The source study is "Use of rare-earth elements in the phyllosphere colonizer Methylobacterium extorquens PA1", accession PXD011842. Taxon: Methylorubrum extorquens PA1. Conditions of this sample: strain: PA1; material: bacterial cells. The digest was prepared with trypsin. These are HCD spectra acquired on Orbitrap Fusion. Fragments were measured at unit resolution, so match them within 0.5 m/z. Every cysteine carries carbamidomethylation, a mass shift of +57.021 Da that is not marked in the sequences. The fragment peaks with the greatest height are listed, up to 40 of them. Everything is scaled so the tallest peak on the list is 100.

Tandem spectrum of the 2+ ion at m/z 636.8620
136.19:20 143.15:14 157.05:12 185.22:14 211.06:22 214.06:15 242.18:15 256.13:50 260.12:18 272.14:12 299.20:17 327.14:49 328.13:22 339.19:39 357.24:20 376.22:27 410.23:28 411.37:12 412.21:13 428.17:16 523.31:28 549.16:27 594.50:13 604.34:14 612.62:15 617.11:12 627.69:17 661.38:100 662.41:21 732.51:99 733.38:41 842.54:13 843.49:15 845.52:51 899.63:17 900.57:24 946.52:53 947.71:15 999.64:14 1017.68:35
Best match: AALATLAGIDTGAK
Reliability: secure
Other possibilities: none
Calculated monoisotopic mass: 1271.7085 Da
Precursor mass error: +0.7 ppm
Bonds covered: 8 of 13
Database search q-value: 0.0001
From protein: UDP-N-acetylmuramoyl-tripeptide--D-alanyl-D-alanine ligase (murF, A0AAX3WEB3)
Organism: Methylorubrum extorquens
Peak identities: 143.15 b2, 256.13 b3, 299.20 a4, 327.14 b4, 376.22 y4, 410.23 b5-H2O, 428.17 b5, 523.31 b6-H2O, 604.34 y6, 627.69 precursor-H2O++, 661.38 y7, 662.41 y7 isotope, 732.51 y8, 733.38 y8 isotope, 845.52 y9, 946.52 y10, 947.71 y10 isotope, 1017.68 y11